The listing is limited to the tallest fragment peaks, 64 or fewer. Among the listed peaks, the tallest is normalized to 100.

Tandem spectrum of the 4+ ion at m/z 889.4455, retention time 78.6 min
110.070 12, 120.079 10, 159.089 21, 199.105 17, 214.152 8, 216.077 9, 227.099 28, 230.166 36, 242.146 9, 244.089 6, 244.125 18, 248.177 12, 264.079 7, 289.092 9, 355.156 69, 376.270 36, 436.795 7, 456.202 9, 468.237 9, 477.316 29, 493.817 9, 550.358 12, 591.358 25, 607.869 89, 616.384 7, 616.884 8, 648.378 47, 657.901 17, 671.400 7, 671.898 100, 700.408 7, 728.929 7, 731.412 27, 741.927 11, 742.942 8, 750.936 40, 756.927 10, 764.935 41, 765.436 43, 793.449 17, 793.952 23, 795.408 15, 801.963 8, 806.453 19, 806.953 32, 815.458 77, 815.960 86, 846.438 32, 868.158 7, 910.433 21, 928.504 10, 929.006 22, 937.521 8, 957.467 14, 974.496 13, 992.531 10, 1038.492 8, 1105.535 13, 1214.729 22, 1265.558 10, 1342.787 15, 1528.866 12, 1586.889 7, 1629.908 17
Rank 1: (+229.16)-VK(+229.16)SVNLDQWTPEQIQC(+57.02)MQDM(+15.99)GNTK(+229.16) as its M+1 isotope
Reliability: fairly high
Formula: C143[13C]12H252N37[15N]3O48S3; Calculated monoisotopic mass: 3552.7983 Da; Explained intensity: 80%; Residues the ladder does not order: V1-V4, P11-E12, I14-M17
Peak annotations:
immonium W: 159.089
int TP: 199.105
int QI-CO: 214.152
int PE: 227.099
intact tag: 230.166
int QI: 242.146
int DQ: 244.089
int QC(+57.02): 289.092
int PEQ: 355.156
y1: 376.270
b4^2: 436.795
int TPEQ: 456.202
int PEQI: 468.237
y2: 477.316
b5^2: 493.817
b6^2: 550.358
y3: 591.358
b7^2: 607.869
y4: 648.378
b8^2: 671.898
y5-CH4SO: 731.412
b9^2: 764.935
b9^2+i: 765.436
y5: 795.408
b10-H2O^2: 806.453
b10-NH3^2: 806.953
b10^2: 815.458
b10^2+i: 815.960
y6-CH4SO: 846.438
y6: 910.433
b12^2: 928.504
b12^2+i: 929.006
y7-CH4SO: 974.496
b13^2: 992.531
y7: 1038.492
y8-CH4SO: 1105.535
b7: 1214.729
y9-CH4SO: 1265.558
b8: 1342.787
b9: 1528.866
b10: 1629.908

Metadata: Taxon: Mus musculus. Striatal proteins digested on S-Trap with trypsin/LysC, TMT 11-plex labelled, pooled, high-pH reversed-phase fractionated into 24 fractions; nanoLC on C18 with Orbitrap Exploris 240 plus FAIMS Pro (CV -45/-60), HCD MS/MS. Proteins were subjected to digestion with trypsin. These are HCD spectra acquired on Orbitrap Exploris 240.